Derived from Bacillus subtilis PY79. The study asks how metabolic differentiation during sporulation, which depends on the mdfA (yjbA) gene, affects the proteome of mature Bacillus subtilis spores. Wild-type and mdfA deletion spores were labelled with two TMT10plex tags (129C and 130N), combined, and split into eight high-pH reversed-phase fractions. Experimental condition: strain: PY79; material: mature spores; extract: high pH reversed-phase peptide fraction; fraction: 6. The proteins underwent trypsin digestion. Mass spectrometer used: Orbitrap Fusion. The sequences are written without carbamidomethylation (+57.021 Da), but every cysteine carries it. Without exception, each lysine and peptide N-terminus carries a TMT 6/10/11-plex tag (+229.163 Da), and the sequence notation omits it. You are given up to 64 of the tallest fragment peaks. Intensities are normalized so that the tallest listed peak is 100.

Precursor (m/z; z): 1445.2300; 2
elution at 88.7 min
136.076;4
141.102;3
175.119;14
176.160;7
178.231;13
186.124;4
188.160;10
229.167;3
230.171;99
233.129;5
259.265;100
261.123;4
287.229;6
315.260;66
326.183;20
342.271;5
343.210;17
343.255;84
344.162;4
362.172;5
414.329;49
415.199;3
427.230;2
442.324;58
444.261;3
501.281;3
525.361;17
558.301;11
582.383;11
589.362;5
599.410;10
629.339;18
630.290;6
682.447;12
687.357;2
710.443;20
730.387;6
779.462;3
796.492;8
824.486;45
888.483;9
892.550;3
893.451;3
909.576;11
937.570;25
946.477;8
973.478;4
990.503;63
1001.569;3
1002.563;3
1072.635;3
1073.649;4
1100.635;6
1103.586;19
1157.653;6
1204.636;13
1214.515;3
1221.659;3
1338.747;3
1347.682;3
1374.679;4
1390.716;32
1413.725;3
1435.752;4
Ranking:
#1 IVM[+15.9949]GQNLYGYDWTLPYTAGGTPAR (prob. 0.99)
Chemical formula: C129[13C]4H198N31[15N]O38S
Theoretical neutral mass: 2888.4370 Da
Bond coverage: 18 of 23
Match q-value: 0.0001
Neutral mass: 2888.445 Da
Stretches of unproven order: G4-N6, Y8-G9, Y10-D11, P22-A23
Fragment assignments: 230.171 is whole tag | 343.255 is b1 | 315.260 is a1 | 990.503 is y10 | 442.324 is b2 | 414.329 is a2 | 824.486 is b6-64 | 1390.716 is y13 | 937.570 is b7-64 | 710.443 is b5-64 | 326.183 is y3-17 | 1103.586 is y11 | 629.339 is y7 | 343.210 is y3 | 525.361 is b3-64 | 175.119 is y1 | 1204.636 is y12 | 582.383 is b4-64 | 558.301 is y6 | 888.483 is b6 | 730.387 is y8 | 1100.635 is b8-64 | 1157.653 is b9-64 | 362.172 is internal-PYT | 233.129 is internal-PY-28 | 589.362 is b3 | 1435.752 is b11-64 | 136.076 is imm. Y | 344.162 is internal-PYT-18 | 973.478 is y10-17 | 261.123 is internal-PY | 501.281 is y5 | 444.261 is y4 | 893.451 is y9 | 1001.569 is b7 | 1221.659 is b9 | 427.230 is y4-17